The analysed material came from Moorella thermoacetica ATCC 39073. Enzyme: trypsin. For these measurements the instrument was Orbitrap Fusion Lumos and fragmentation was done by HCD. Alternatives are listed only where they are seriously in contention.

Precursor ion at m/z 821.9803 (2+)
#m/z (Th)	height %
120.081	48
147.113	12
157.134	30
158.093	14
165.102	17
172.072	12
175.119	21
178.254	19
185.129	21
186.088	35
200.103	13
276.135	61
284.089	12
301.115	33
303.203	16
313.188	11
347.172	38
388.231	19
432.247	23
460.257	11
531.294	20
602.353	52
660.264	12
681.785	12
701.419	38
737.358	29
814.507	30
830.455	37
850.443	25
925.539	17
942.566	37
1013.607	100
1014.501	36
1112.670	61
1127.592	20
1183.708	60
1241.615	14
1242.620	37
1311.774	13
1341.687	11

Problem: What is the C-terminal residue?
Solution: That is lysine (K).

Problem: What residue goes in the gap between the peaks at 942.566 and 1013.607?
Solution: It works out to 71.041, which fits alanine (A) (residue mass 71.037).

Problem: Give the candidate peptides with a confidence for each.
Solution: AIFQAVAQLVK[Acetyl]EGVK
Est. probability: 90%

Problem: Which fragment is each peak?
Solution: 120.08 = immonium F; 147.11 = y1; 157.13 = a2; 185.13 = b2; 200.10 = int QA; 276.14 = int FQ; 303.20 = y3; 313.19 = int AQL; 347.17 = int FQA; 432.25 = y4; 460.26 = b4; 531.29 = b5; 602.35 = y5; 701.42 = y6; 814.51 = y7; 925.54 = y8-17; 942.57 = y8; 1013.61 = y9; 1112.67 = y10; 1183.71 = y11; 1311.77 = y12

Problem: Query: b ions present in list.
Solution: b2, b4 and b5.